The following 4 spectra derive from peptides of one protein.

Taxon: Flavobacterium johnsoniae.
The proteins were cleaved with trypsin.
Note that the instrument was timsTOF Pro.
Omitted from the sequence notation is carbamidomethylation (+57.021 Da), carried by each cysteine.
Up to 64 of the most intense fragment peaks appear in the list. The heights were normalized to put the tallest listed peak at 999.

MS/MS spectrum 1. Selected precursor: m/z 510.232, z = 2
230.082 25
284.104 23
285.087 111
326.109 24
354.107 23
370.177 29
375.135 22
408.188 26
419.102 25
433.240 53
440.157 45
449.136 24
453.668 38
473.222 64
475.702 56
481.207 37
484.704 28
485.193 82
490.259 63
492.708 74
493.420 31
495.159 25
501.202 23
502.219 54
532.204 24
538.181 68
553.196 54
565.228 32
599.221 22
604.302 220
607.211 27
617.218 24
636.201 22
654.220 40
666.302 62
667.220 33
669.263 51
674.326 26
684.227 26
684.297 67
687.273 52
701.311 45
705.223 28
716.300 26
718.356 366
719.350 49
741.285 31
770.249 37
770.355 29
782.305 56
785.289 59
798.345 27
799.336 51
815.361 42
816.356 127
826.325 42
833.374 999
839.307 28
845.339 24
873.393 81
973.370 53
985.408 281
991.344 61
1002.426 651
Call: WDNNGNTAK [very high, 99%]
Peak labels: 284.104 [b2-H2O] | 408.188 [y8-H2O^2] | 433.240 [y4] | 490.259 [y5] | 604.302 [y6] | 684.227 [b6-NH3] | 701.311 [y7-NH3] | 718.356 [y7] | 785.289 [b7-NH3] | 815.361 [y8-H2O] | 816.356 [y8-NH3] | 833.374 [y8]

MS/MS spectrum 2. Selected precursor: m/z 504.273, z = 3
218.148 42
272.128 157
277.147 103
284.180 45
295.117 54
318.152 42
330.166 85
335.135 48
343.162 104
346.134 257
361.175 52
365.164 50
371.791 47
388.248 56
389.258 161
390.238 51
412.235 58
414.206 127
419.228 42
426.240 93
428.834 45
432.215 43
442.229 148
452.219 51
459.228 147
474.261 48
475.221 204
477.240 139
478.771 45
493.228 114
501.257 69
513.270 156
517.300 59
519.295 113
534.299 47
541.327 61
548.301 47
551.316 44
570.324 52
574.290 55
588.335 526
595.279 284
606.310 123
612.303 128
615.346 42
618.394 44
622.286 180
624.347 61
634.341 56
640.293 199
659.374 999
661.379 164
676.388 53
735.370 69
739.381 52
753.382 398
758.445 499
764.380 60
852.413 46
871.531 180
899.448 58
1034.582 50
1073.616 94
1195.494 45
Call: FSELYLVAAEAAVK [very high, 99%]
Peak labels: 330.166 [internal SEL] | 343.162 [internal AAEA] | 346.134 [b3-H2O] | 388.248 [y4] | 390.238 [internal LYL] | 459.228 [b4-H2O] | 477.240 [b4] | 493.228 [internal SELY] | 517.300 [y5] | 570.324 [y6-H2O] | 588.335 [y6] | 612.303 [a5] | 622.286 [b5-H2O] | 640.293 [b5] | 659.374 [y7] | 735.370 [b6-H2O] | 753.382 [b6] | 758.445 [y8] | 871.531 [y9] | 1034.582 [y10]

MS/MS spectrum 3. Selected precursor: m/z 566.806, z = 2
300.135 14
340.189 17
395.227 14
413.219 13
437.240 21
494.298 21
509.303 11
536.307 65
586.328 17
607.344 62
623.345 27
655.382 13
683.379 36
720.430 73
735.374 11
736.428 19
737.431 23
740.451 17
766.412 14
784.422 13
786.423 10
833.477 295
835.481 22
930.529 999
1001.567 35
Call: MAPPIEVFTK [very high, 99%]
Peak labels: 300.135 [b3] | 340.189 [internal PIE] | 395.227 [y3] | 437.240 [internal PPIE] | 494.298 [y4] | 536.307 [internal PPIEV] | 586.328 [internal PIEVF] | 623.345 [y5] | 683.379 [internal PPIEVF] | 736.428 [y6] | 833.477 [y7] | 930.529 [y8] | 1001.567 [y9]

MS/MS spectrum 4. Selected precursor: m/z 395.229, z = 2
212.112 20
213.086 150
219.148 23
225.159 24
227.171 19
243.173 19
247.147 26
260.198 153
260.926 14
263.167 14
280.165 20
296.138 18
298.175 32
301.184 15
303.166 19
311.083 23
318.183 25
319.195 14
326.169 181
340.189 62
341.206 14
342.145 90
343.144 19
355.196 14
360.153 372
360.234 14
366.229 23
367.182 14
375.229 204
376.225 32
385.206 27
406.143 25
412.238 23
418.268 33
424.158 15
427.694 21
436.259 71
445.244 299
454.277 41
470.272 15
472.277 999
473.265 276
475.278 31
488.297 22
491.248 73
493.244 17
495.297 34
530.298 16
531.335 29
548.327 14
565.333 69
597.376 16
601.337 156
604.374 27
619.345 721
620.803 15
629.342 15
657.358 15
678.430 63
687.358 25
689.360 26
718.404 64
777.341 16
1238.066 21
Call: AVFPDLK [very high, 99%]
Peak labels: 213.086 [internal PD] | 219.148 [internal VF-CO] | 243.173 [y2-NH3] | 247.147 [internal VF] | 260.198 [y2] | 318.183 [b3] | 326.169 [internal PDL] | 375.229 [y3] | 472.277 [y4] | 601.337 [y5-H2O] | 619.345 [y5] | 718.404 [y6]

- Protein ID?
  Starch-binding associating with outer membrane (SAMN05444388_11738, A0A1M5VFK1).

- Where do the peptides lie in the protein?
  AVFPDLK (187-193), MAPPIEVFTK (360-369), FSELYLVAAEAAVK (498-511), WDNNGNTAK (535-543).

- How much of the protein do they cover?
  Coverage by residue: 40 of 646 (6%).